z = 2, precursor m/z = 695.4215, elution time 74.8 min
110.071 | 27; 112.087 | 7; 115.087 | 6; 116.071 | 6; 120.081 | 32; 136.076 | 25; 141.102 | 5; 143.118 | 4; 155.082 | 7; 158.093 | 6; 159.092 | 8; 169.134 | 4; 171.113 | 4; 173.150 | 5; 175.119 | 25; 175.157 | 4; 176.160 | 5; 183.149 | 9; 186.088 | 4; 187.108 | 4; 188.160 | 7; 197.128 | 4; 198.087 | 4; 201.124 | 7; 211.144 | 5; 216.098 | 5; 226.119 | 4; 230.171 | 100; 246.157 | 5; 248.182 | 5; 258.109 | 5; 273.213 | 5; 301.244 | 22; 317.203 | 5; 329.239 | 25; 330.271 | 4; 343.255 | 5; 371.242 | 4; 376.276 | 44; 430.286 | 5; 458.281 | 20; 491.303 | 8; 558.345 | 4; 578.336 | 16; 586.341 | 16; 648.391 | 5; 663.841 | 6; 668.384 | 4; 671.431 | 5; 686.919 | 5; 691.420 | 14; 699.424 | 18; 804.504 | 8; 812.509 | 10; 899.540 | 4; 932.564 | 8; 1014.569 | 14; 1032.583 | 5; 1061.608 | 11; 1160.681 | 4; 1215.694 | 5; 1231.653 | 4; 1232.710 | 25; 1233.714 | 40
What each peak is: {"y1": 376.28, "y2": 491.30, "y3": 578.34, "y4": 691.42, "y5": 804.50, "y6": 932.56, "y7": 1061.61, "b1": 329.24, "b2": 458.28, "b3": 586.34, "b4": 699.42, "b5": 812.51, "b6": 899.54, "b7": 1014.57, "a1": 301.24, "a2": 430.29, "a3": 558.35, "a4": 671.43, "tag ion": 230.17}
Assignment: (tmt)-VEQLLSDK(tmt) (prob. 99%)
PTMs: a TMT 6/10/11-plex tag on the N-terminus and a TMT 6/10/11-plex tag on K8
Theoretical neutral mass: 1388.8281 Da
Precursor mass error: +0.3 ppm
Bonds covered: 7 of 7
Source protein: Ribosome-recycling factor (frr, Q31QY0)
Protein positions: 168-175
Order not fixed by the main ion series: none

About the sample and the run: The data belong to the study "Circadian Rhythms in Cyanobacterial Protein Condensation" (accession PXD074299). organism=Synechococcus elongatus PCC 7942 = FACHB-805. Proteins were cut into peptides with trypsin. For these measurements the instrument was Orbitrap Fusion Lumos and fragmentation was done by HCD.